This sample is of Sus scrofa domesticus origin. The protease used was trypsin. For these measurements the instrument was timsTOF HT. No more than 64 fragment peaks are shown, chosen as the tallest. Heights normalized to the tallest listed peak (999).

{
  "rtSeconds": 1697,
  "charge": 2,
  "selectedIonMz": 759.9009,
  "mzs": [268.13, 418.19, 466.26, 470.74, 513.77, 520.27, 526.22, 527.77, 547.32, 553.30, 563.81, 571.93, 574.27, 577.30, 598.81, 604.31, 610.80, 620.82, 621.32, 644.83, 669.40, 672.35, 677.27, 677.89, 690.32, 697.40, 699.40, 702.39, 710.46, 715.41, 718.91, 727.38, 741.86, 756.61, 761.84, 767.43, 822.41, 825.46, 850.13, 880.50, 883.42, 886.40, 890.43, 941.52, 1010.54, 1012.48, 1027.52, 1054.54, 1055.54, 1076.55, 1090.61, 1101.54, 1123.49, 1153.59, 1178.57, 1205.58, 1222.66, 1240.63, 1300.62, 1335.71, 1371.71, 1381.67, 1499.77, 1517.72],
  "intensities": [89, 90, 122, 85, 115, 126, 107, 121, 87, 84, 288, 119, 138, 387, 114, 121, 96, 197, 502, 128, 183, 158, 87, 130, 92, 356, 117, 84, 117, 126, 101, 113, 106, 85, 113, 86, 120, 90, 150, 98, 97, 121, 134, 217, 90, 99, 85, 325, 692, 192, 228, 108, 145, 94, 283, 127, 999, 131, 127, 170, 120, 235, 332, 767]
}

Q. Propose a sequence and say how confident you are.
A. NVKQNIQDNVSLF (almost certain, 99%)

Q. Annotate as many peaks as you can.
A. 577.30 b10++, 697.40 b6+, 1054.54 b9+, 620.82 b11++, 669.40 a6+, 1335.71 b12-H2O+, 1240.63 b11+, 644.83 y11-NH3++, 527.77 b9++, 822.41 y7+, 1153.59 b10+, 825.46 b7+, 470.74 b8++

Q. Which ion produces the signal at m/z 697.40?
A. Ion: b6+. m/z: 697.40. Corresponds to the first 6 residues (NVKQNI), charge 1+.

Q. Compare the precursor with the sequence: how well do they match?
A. From the calculated m/z, 759.8992, an error of +2.3 ppm follows.

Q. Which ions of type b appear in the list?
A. b6, b7, b8, b9, b10 and b11.